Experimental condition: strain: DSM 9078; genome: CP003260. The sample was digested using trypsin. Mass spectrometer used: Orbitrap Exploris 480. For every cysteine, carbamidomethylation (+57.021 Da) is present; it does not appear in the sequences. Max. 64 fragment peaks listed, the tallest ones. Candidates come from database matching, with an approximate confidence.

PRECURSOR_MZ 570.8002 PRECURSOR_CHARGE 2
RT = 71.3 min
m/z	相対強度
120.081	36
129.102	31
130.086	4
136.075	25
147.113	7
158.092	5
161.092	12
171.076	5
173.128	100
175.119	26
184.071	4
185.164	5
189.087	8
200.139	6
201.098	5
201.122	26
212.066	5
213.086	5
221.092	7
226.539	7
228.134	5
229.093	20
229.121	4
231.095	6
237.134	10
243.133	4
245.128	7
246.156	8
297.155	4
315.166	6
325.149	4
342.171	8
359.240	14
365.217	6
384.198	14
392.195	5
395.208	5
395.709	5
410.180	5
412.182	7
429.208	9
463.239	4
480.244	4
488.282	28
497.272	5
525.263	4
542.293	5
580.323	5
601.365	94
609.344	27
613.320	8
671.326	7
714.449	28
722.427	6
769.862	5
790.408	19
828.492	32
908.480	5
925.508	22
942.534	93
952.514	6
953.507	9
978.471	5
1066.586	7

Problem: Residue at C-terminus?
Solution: Residue: lysine (K).

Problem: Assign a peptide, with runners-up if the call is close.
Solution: TSTEIPFFAK (almost certain, 99%)

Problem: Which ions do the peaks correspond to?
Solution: 120.081 -> imm. F; 129.102 -> y1-H2O; 130.086 -> y1-NH3; 147.113 -> y1; 161.092 -> a2; 171.076 -> b2-H2O; 189.087 -> b2; 200.139 -> y2-H2O; 201.122 -> y2-NH3; 365.217 -> y3; 609.344 -> y5; 722.427 -> y6; 952.514 -> y8

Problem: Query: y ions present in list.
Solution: y1, y3, y5, y6 and y8.

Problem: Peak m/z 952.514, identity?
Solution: Peak m/z 952.514 -> y8: the last 8 residues (TEIPFFAK), charge 1+.